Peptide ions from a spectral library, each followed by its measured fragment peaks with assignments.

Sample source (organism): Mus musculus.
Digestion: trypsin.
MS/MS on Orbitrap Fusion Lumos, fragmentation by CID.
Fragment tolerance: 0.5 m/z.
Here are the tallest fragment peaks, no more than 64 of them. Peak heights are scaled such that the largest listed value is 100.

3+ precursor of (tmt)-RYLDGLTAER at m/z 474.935
175.09	9	y1
193.70	2	?
230.20	3	?
275.20	2	?
304.15	2	?
317.75	2	?
331.92	2	?
340.49	7	?
353.35	11	?
364.14	1	?
375.19	5	y3
376.24	6	?
377.27	4	?
378.29	4	?
388.55	2	?
389.36	100	b4++
392.14	3	?
409.34	4	?
410.54	3	?
417.54	4	?
424.08	2	?
432.27	2	?
441.17	2	?
443.05	2	?
447.32	2	?
452.19	2	?
453.65	6	?
454.94	3	?
457.30	7	?
458.50	3	?
459.56	4	?
460.41	13	?
462.88	5	?
463.81	2	?
465.61	3	?
466.25	13	?
469.05	9	precursor-H2O+++
502.92	4	?
505.30	1	?
516.04	4	?
524.67	10	b7++
525.33	4	?
532.30	5	b2-NH3
538.57	2	?
546.49	3	?
551.46	5	?
560.55	16	b8++
571.40	3	?
572.42	3	?
589.29	3	y5
594.23	1	?
611.00	8	?
624.95	43	b9++
626.07	2	?
628.16	2	?
629.60	3	?
633.09	7	?
634.07	14	?
635.01	4	?
645.35	2	?
646.38	43	y6
647.40	7	y6 isotope
761.42	3	y7
817.48	5	?
Probability correct: 99%